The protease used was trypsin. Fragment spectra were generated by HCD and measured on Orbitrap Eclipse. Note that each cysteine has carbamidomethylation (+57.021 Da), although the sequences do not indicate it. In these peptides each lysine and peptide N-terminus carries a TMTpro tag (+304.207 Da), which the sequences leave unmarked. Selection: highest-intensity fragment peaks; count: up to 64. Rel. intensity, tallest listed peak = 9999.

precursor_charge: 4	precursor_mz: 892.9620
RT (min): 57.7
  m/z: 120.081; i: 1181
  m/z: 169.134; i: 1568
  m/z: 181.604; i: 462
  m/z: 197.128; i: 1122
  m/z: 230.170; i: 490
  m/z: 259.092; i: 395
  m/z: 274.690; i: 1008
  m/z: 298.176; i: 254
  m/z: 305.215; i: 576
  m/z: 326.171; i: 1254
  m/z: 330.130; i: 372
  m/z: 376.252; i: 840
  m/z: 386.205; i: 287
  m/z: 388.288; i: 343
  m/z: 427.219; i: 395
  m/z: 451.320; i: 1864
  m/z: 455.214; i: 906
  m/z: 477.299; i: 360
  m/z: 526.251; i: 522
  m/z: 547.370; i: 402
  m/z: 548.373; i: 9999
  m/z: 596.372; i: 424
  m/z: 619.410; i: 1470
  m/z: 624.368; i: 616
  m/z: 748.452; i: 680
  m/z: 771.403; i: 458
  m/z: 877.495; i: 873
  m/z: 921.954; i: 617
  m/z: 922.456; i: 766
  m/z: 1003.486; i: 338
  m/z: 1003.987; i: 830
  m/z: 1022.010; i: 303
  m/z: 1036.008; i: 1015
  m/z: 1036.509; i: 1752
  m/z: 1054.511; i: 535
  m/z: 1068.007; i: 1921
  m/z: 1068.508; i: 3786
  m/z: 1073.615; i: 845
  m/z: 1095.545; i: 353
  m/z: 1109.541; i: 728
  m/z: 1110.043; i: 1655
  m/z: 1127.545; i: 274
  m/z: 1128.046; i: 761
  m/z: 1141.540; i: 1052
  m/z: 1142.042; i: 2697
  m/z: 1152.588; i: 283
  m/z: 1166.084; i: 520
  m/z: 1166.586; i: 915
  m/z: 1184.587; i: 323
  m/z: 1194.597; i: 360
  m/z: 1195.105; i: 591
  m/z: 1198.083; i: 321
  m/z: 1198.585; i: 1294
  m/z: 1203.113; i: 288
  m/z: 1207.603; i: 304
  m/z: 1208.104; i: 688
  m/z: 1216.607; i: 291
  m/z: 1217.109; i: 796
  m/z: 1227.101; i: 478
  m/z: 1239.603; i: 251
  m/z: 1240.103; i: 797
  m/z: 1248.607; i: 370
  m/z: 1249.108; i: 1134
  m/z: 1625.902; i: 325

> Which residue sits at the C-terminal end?
It is lysine (K).

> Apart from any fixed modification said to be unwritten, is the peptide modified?
Yes. The peptide carries the following: oxidation on M4.

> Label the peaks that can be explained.
y1 +K	451.320
y2 +P	548.373
y2++	274.690
y3 +A	619.410
y4 +E	748.452
y5 +E	877.495
y7 +PV	1073.615
b1 +A	376.252
b2 +T	477.299
b3 +F	624.368
b4 +M[+15.9949]	771.403
b14++	921.954
b15++ +Y	1003.486
b16++ +E	1068.007
b17++ +F	1141.540
b18++ +L	1198.083
b19++ +T	1248.607
b9-H2O	1216.607
b19-H2O++	1239.603
b19-NH3++	1240.103
a3	596.372
internal PV-CO	169.134
internal PV	197.128
internal EE	259.092
internal TPV	298.176
internal PVE	326.171
internal EEA	330.130
internal TPVE	427.219
internal PVEE	455.214
internal PVEEA	526.251
F immonium	120.081
tag ion	305.215
b14++ 13C	922.456
b16++ 13C	1068.508
b17++ 13C	1142.042

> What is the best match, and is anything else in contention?
#1 ATFM[+15.9949]VGSYGPRPEEYEFLTPVEEAPK (0.99)

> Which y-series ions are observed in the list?
y1, y2, y3, y4, y5 and y7.

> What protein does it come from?
Rho GDP-dissociation inhibitor 2 (Arhgdib, Q61599), residues 138 to 163.